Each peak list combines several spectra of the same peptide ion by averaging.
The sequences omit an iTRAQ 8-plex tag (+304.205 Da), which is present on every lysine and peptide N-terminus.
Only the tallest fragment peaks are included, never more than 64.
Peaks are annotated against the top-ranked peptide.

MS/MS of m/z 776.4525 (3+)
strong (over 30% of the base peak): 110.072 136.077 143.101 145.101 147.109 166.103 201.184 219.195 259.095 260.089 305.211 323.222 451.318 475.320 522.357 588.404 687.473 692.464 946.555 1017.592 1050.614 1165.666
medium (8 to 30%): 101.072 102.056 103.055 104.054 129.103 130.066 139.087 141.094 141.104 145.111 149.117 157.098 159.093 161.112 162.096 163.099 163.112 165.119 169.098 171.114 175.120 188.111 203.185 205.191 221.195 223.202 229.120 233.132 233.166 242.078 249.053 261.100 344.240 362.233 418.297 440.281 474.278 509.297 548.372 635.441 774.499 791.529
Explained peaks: 451.318 y(1) +K | 522.357 y(2) +A | 635.441 y(3) +L | 692.464 y(4) +G | 791.529 y(5) +V | 1050.614 y(8) +N[Deamidated]GS | 362.233 b(1) +G | 475.320 b(2) +L | 588.404 b(3) +I | 687.473 b(4) +V | 774.499 b(5) +S | 946.555 b(7) +GD | 1017.592 b(8) +A | 242.078 int. SGD-H2O | 260.089 int. SGD | 305.211 whole tag
Best match: GLIVSGDAFIN[Deamidated]GSVGLAK
Confidence: 0.99
Mods: deamidation on N11
Elemental formula: C91[13C]14H175N25[15N]2O31
Share of listed intensity explained: 37%

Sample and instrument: Taxonomy: Escherichia coli. Ion dissociation was performed by HCD.